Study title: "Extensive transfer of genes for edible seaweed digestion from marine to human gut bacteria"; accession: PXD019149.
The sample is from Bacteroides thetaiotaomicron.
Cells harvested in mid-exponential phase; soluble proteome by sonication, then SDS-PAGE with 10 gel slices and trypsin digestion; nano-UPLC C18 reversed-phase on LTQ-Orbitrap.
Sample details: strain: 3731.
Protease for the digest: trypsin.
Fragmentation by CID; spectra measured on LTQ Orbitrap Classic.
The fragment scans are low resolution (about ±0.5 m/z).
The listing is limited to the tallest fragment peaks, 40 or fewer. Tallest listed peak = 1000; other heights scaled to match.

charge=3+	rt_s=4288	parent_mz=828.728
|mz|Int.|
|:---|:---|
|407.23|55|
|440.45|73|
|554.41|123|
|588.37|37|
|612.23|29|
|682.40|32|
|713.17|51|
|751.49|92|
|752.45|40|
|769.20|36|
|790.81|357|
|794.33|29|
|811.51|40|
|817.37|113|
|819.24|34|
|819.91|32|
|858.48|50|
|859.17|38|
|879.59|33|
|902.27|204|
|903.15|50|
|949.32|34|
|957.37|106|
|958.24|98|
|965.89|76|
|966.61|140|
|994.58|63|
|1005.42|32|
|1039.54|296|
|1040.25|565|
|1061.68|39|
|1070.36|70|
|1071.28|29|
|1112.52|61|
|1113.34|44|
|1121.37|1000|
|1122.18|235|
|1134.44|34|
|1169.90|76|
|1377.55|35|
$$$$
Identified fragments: 588.37: y5, 751.49: y6, 879.59: y7, 440.45: y7++, 994.58: y8, 612.23: y10++, 713.17: y12++, 902.27: y15++, 965.89: y16++, 1039.54: y17++, 1121.37: y18++, 790.81: y19+++, 407.23: b3, 554.41: b4, 682.40: b5, 1377.55: b11, 949.32: b15++, 1070.36: b17++, 1169.90: b19++, 957.37: y16-H2O++ or y16-NH3++
Plausible peptides:
#1 DKYFQSYQAMDIDKYIEQAK - 0.99
Modifications: none; Bonds covered: 14 of 19; Measured neutral mass: 2483.162 Da